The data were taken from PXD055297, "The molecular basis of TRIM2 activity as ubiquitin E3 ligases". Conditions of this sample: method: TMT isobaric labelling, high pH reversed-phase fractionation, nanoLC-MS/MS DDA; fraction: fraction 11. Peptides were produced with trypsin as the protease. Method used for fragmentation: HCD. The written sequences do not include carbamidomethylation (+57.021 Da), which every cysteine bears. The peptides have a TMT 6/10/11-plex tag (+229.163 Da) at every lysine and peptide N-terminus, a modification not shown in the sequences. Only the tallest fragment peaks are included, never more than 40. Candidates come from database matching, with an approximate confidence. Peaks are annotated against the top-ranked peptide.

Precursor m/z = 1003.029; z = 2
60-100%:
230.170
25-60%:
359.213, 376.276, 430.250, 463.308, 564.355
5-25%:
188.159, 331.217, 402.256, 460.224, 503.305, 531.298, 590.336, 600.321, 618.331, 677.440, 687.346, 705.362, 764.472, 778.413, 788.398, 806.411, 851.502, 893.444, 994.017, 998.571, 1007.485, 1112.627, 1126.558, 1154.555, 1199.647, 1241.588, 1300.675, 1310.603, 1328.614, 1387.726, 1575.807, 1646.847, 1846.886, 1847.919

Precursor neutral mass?
The neutral mass is 2004.043 Da, from (m/z − 1.00728) × 2.

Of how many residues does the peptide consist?
A total of 15 residues.

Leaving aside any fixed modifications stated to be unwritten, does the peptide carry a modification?
No, none to report.

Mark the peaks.
376.276 is y1 +K, 463.308 is y2 +S, 564.355 is y3 +T, 677.440 is y4 +L, 764.472 is y5 +S, 851.502 is y6 +S, 998.571 is y7 +F, 1199.647 is y9 +SN, 600.321 is y9++, 1387.726 is y11 +ST, 1575.807 is y13 +TS, 1646.847 is y14 +A, 359.213 is b1 +E, 430.250 is b2 +A, 531.298 is b3 +T, 618.331 is b4 +S, 705.362 is b5 +S, 806.411 is b6 +T, 893.444 is b7 +S, 1007.485 is b8 +N, 1154.555 is b9 +F, 1241.588 is b10 +S, 1328.614 is b11 +S, 687.346 is b5-H2O, 1310.603 is b11-H2O, 331.217 is a1, 402.256 is a2, 503.305 is a3, 590.336 is a4, 778.413 is a6, 1126.558 is a9, 994.017 is precursor-H2O++, 230.170 is cleaved tag

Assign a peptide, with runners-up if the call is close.
EATSSTSNFSSLTSK
Match confidence: 99%

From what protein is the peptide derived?
Chromodomain-helicase-DNA-binding protein 7 (Chd7, A2AJK6, Mus musculus), residues 2439 to 2453.